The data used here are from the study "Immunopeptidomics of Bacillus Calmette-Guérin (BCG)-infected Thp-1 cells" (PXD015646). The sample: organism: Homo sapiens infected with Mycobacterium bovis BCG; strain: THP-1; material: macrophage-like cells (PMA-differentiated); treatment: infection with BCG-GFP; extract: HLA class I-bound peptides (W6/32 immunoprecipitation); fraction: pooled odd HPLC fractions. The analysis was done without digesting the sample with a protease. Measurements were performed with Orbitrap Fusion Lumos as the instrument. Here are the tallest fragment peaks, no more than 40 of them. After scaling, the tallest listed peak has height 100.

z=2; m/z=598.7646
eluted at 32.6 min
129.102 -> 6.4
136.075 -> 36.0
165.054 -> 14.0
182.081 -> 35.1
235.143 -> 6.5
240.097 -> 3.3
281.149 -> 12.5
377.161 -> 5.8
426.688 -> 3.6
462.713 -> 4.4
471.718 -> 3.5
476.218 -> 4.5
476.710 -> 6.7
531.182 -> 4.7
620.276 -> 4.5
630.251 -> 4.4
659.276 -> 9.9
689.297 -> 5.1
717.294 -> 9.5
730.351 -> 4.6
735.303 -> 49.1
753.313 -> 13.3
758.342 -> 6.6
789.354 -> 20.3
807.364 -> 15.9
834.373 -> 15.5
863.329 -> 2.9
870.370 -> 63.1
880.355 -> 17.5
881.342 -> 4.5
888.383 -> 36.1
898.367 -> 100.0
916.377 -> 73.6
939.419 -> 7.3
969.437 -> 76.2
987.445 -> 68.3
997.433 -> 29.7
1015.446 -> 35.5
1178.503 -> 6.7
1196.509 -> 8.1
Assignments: 182.081 -> y1 +Y, 281.149 -> y2 +V, 939.419 -> y7, 753.313 -> b6, 377.161 -> b6²⁺, 916.377 -> b7 +Y, 1015.446 -> b8 +V, 240.097 -> b2-H2O, 620.276 -> b5-H2O, 735.303 -> b6-H2O, 898.367 -> b7-H2O, 997.433 -> b8-H2O, 888.383 -> a7, 987.445 -> a8, 531.182 -> int HDDY, 136.075 -> imm Y
Peptide: EQKHDDYVY - high
Mods: none
Elemental formula: C53H73N13O19
Precursor error: +0.1 ppm
Cleavages seen: 4 of 8
Source protein: Probable RNA polymerase II nuclear localization protein SLC7A6OS (SLC7A6OS, Q96CW6)
Precursor neutral mass: 1195.515 Da
Order taken from the database: E1-Q2, K3-D6